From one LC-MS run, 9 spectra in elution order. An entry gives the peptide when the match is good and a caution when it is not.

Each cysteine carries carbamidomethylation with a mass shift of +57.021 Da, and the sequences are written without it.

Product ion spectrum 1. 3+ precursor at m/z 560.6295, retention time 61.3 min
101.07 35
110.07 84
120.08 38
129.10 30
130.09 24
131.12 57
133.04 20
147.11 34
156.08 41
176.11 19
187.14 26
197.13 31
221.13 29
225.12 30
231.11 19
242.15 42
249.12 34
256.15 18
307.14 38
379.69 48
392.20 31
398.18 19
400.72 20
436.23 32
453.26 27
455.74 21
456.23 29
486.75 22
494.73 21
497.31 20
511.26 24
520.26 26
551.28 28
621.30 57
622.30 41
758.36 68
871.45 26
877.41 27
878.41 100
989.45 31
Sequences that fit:
1. QIHHLGNQLQLNQH, more likely than not, 70%
Peak annotations: y1 at 156.08; y3 at 398.18; y4 at 511.26; b2 at 242.15; b7++ at 400.72; y5-NH3 at 622.30; b2-NH3 at 225.12; b7-NH3++ at 392.20; b8-H2O++ at 455.74; b8-NH3++ at 456.23; a1 at 101.07; imm(H) at 110.07

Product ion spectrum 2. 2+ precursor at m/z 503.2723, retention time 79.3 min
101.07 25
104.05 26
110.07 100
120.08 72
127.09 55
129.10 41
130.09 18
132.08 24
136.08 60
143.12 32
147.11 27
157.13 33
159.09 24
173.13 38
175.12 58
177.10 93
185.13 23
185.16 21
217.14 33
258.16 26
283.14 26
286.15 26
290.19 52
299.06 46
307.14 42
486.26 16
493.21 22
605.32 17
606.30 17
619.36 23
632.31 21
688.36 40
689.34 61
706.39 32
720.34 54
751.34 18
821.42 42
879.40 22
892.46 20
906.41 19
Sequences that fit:
1. LADSPFSIR, about even, 45%
2. LADSPLAYR, about even, 45%
Different peptides fit this precursor.
Peak annotations, assuming the first: y1 at 175.12; y5 at 619.36; y6 at 706.39; y7 at 821.42; y8 at 892.46; b2 at 185.13; a2 at 157.13; imm(F) at 120.08

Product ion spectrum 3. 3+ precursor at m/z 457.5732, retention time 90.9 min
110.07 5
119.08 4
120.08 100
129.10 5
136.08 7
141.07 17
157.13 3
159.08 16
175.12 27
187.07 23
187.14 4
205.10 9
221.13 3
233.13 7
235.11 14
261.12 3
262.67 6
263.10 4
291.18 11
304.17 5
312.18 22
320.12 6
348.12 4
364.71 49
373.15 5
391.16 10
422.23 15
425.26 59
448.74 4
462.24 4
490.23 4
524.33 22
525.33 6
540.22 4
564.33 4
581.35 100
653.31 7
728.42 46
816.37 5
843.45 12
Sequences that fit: no confident match

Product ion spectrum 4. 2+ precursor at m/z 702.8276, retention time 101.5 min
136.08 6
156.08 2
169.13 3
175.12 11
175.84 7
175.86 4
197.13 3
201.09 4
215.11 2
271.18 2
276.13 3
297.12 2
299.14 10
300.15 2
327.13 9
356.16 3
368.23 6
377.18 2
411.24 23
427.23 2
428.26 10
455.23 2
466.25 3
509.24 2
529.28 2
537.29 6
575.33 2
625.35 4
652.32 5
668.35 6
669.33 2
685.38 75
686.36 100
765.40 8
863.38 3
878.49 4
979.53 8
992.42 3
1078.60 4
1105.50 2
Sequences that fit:
1. AEVLEEIEDSRD, more likely than not, 70%
Peak annotations: y3 at 377.18; y7 at 863.38; y8 at 992.42; y9 at 1105.50; b2 at 201.09; b3 at 300.15

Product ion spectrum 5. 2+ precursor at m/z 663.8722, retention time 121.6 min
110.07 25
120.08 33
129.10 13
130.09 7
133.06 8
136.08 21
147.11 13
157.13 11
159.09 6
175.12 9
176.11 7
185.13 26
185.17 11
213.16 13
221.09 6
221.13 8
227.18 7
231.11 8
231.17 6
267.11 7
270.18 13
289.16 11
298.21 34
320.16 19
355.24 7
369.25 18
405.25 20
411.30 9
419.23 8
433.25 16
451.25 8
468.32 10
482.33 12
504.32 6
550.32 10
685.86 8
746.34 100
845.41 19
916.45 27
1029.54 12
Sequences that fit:
1. AILLAVPGTSDNR, almost certain, 99%
Peak annotations: y1 at 175.12; y2 at 289.16; y7 at 746.34; y8 at 845.41; y9 at 916.45; y10 at 1029.54; b2 at 185.13; b3 at 298.21; b4 at 411.30; b5 at 482.33; a2 at 157.13; internal IL at 227.18

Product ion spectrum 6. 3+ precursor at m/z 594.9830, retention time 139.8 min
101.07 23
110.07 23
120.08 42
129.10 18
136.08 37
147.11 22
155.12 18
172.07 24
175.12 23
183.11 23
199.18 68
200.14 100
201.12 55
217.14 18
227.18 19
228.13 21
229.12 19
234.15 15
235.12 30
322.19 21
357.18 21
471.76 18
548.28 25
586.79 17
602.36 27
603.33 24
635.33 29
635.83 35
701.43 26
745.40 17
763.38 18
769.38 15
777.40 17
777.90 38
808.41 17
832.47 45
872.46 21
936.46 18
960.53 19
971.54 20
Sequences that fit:
1. NLGNLPHVQLM[+15.9949]PEFR as its M+2 isotope, highly likely, 90%
Peak annotations: y1 at 175.12; y2 at 322.19; y4 at 548.28; y6 at 808.41; y7 at 936.46; y10++ at 635.33; y13++ at 777.40; b2 at 228.13; y7-CH4SO at 872.46; y8-CH4SO at 971.54; y10-CH4SO++ at 603.33; y13-CH4SO++ at 745.40; a2 at 200.14; imm(Q) at 101.07; imm(H) at 110.07; imm(F) at 120.08; y10++ 13C at 635.83; y13++ 13C at 777.90

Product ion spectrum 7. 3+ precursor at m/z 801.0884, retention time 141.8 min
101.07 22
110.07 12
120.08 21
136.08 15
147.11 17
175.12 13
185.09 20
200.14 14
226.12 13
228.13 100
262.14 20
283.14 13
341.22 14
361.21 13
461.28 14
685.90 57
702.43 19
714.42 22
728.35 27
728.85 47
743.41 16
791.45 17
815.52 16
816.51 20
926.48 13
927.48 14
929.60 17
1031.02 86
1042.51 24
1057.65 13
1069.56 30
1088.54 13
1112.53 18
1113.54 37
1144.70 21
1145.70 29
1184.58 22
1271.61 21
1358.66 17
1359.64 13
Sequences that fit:
1. INLPDLVQQSHSPAGTPTEALGR, about even, 60%
Peak annotations: y1 at 175.12; y7 at 743.41; y11 at 1069.56; y20++ at 1031.02; b2 at 228.13; b3 at 341.22; a2 at 200.14; internal PAG at 226.12; imm(Q) at 101.07; imm(H) at 110.07

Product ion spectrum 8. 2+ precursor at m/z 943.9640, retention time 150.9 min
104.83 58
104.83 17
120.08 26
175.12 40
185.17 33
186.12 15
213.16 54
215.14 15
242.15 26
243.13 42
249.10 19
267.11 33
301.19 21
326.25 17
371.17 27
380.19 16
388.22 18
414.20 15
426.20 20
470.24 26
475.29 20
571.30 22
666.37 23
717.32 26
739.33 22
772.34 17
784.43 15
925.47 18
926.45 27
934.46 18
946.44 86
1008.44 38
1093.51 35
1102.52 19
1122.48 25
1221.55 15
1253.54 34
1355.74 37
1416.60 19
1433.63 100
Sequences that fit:
1. VILQPDVNPGN[+0.9840]CWAFR, highly likely, 95%
Peak annotations: y1 at 175.12; y5 at 739.33; y8 at 1008.44; y9 at 1122.48; y10 at 1221.55; y12 at 1433.63; y12++ at 717.32; b2 at 213.16; b3 at 326.25; y12-NH3 at 1416.60; y13-H2O++ at 772.34; a2 at 185.17; internal PDVN at 426.20; imm(F) at 120.08

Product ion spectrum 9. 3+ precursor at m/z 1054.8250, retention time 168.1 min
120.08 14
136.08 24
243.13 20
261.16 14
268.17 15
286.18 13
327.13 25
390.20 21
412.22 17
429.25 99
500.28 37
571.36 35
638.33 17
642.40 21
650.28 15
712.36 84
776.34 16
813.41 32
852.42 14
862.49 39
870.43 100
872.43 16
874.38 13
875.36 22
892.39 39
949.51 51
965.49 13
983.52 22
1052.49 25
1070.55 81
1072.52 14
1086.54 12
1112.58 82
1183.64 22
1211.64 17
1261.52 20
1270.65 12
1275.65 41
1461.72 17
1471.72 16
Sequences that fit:
1. LWM[+15.9949]DDVNEQNPNDISYVYSGYAPLSVR as its M+1 isotope, highly likely, 85%
Peak annotations: y5 at 571.36; y5++ at 286.18; y6 at 642.40; y8 at 862.49; y9 at 949.51; y10 at 1112.58; y11 at 1211.64; y13 at 1461.72; b6 at 776.34; b10 at 1261.52; internal PND at 327.13; imm(Y) at 136.08

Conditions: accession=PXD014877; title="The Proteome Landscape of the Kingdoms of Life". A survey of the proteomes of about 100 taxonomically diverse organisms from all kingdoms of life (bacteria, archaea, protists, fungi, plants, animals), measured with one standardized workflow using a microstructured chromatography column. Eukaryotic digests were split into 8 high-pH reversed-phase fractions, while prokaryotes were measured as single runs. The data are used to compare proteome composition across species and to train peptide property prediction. Recorded for this sample: organism: Gallus gallus; fraction: high-pH fraction 7. The digesting enzyme was trypsin. The measurements used Q Exactive as the mass spectrometer and HCD for fragmentation.